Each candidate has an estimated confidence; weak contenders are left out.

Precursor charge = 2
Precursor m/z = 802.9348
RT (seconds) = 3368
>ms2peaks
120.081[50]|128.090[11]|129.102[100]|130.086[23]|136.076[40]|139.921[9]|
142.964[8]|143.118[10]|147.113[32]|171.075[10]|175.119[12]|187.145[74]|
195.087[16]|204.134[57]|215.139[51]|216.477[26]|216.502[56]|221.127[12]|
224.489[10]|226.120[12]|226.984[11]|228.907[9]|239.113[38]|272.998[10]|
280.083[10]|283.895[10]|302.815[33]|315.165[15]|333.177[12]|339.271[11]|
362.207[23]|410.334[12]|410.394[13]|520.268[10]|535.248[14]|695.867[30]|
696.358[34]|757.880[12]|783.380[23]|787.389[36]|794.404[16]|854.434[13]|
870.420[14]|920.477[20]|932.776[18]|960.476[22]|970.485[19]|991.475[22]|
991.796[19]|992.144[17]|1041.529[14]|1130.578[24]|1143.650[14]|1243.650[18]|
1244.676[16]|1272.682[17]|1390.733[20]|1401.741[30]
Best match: TLFLAVRVENEEGK
Est. probability: 0.99
Competing matches: -
Modified residues: none
Calculated monoisotopic mass: 1603.8570 Da
Explained intensity: 47%
Bond coverage: 8 of 13
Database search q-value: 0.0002
Taxon: Mus musculus
Order taken from the database: T1-L2, A5-V6, R7-N10
Peak assignments:
imm(F)	120.08
y1-18	129.10
y1-17	130.09
y1	147.11
a2	187.15
y2	204.13
b2	215.14
y3-18	315.17
y3	333.18
b3	362.21
y12^2	695.87
y8	960.48
y9-18	1041.53
y10	1130.58
b10	1143.65
y11	1243.65
b11	1272.68
y12	1390.73
b12	1401.74

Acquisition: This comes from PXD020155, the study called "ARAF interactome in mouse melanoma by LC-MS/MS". The sample derives from Mus musculus. Conditions of this sample: strain: NRAS-mutated mouse melanoma cells; material: cultured melanoma cells; medium: HAM F-12 with 10% fetal bovine serum; extract: anti-ARAF immunoprecipitation, on-bead tryptic digest. The digest was prepared with trypsin. MS2 spectra: HCD, acquired on Q Exactive HF-X.